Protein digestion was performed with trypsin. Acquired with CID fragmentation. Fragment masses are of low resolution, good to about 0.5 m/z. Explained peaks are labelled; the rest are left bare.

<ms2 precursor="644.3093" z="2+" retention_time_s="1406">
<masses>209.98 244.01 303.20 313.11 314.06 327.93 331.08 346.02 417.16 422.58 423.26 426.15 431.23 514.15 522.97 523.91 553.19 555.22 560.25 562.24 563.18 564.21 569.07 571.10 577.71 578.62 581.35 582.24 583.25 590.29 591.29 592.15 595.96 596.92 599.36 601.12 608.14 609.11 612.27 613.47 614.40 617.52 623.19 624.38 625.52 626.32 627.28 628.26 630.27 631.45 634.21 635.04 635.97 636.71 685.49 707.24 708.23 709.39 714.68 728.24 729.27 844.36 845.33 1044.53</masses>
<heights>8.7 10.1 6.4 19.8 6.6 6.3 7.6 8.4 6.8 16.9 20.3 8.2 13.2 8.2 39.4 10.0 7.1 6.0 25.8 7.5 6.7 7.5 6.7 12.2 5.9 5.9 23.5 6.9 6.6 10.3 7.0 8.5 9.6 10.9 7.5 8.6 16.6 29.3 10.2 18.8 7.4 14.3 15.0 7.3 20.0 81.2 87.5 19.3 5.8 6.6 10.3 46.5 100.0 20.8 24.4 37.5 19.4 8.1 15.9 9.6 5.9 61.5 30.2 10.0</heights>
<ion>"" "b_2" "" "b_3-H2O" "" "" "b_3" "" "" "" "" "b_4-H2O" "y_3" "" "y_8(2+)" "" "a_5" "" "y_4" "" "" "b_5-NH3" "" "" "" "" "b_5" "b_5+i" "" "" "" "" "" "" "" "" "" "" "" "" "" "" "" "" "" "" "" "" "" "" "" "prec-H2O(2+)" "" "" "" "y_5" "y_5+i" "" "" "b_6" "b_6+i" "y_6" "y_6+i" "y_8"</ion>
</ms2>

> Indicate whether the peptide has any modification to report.
No, nothing to report.

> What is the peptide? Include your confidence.
#1 NESIHFEQQR [secure]